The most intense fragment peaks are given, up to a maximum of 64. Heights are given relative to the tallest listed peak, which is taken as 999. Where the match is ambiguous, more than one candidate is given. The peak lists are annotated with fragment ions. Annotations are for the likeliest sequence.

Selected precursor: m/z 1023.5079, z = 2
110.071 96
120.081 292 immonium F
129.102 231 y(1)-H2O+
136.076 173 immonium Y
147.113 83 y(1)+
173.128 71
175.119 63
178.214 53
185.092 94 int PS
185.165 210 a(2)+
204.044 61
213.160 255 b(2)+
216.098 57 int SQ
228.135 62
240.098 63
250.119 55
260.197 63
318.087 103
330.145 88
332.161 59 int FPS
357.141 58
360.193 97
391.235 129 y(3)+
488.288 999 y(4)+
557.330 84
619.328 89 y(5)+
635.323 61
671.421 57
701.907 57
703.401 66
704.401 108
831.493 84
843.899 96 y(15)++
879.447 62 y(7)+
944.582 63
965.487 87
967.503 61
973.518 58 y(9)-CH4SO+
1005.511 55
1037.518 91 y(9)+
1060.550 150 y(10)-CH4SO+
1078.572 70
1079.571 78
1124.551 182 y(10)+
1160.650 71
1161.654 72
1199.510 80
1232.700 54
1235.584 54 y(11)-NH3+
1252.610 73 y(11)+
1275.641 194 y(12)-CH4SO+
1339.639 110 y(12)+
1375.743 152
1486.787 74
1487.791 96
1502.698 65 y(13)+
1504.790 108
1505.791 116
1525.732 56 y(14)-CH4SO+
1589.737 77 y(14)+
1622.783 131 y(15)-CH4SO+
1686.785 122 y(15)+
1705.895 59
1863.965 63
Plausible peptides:
  VLFPSYSQSSAM[Oxidation]IMPPFK - 55%
  VLFPSYSQSSAMIM[Oxidation]PPFK - 45%

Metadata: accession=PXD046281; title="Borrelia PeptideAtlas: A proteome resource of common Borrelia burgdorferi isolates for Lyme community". The specimen is from Borreliella burgdorferi. Sample conditions: run type: fraction series; strain: B31-5A4; extract: total proteome, high pH reversed-phase fractionation; fraction: fraction 6.